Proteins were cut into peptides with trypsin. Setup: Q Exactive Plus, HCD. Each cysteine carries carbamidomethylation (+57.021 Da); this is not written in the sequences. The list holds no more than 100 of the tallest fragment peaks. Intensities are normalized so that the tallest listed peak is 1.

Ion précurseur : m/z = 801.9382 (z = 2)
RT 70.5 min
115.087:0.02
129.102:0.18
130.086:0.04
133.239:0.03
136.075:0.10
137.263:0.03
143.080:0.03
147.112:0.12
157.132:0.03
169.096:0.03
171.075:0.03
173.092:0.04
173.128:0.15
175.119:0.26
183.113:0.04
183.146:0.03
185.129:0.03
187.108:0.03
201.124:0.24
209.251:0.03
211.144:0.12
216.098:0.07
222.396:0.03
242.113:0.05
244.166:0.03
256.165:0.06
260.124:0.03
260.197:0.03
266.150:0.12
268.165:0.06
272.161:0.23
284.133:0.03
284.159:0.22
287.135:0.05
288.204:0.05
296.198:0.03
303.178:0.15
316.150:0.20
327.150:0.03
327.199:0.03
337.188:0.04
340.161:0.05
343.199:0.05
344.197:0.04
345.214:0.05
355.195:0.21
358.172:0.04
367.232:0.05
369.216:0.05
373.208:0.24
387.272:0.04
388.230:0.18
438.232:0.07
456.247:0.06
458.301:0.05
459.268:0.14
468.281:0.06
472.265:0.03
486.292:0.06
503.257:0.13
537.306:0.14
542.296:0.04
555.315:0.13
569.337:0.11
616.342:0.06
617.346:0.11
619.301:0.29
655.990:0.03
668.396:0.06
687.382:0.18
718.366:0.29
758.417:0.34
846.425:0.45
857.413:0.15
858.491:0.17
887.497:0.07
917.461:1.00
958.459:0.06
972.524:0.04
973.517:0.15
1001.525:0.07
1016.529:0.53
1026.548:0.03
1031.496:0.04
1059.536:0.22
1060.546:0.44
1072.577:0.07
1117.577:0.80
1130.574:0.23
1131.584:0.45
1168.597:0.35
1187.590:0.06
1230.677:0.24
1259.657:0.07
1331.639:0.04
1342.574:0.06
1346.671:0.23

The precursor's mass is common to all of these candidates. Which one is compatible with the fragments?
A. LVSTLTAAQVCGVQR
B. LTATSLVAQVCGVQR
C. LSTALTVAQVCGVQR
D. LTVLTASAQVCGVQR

LSTALTVAQVCGVQR, option C.

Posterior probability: 0.99
Fragment ions:
157.132  internal AL-CO
173.092  internal TA
173.128  a2
175.119  y1
183.113  b2-H2O
185.129  internal AL
201.124  b2
242.113  internal STA-H2O
260.124  internal STA
272.161  internal TVA
284.159  b3-H2O
303.178  y2
345.214  a4
355.195  b4-H2O
373.208  b4
458.301  a5
459.268  y4
468.281  b5-H2O
486.292  b5
619.301  y5
668.396  b7-H2O
718.366  y6
846.425  y7
917.461  y8
1016.529  y9
1117.577  y10
Probably co-isolated: AAISQASDVAALDNVR, 2+, precursor 800.92. Ions: b2 143.080, b3 256.165, b4 343.199, y3 388.230, y4 503.257, b6 542.296, y5 616.342, y6 687.382, y7 758.417, y10 1059.536, y11 1130.574